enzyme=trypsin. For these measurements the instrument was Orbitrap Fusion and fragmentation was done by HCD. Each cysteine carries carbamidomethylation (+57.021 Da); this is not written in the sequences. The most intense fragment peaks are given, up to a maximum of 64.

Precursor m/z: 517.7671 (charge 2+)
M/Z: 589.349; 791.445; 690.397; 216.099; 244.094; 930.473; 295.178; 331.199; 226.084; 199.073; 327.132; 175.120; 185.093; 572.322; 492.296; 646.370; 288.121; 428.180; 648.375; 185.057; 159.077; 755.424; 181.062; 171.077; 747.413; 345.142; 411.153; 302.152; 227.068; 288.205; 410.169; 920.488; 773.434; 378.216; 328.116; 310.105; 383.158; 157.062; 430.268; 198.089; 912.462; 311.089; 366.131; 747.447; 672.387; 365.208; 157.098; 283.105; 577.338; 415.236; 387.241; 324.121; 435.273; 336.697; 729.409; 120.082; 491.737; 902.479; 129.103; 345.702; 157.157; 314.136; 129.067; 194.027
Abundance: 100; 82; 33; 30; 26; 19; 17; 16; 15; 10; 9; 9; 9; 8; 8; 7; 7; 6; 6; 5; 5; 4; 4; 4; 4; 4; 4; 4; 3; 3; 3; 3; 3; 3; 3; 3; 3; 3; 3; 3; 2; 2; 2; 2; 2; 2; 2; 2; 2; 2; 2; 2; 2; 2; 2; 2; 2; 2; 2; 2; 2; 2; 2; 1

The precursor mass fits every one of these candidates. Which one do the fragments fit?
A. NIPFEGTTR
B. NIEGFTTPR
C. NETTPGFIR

Option C: NETTPGFIR. Totals of matched b and y ions: 2 for A, 2 for B and 12 for C.

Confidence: 99%
Peaks accounted for:
imm(F) 120.082
y1 175.120
a2 216.099
b2-H2O 226.084
b2-NH3 227.068
b2 244.094
y2 288.205
y5++ 295.178
int. PGF 302.152
b3-H2O 327.132
b3-NH3 328.116
y6-H2O++ 336.697
b3 345.142
y6++ 345.702
int. PGFI 415.236
b4-H2O 428.180
y3 435.273
y4 492.296
y5-NH3 572.322
y5 589.349
y6-H2O 672.387
y6 690.397
y7-H2O 773.434
y7 791.445
y8-H2O 902.479
y8 920.488
Another precursor seems to contribute: TGEVAFVPSK (2+, m/z 517.78): b2 159.077, b3 288.121, y3 331.199, y4 430.268, y5 577.338, y6 648.375, y7 747.447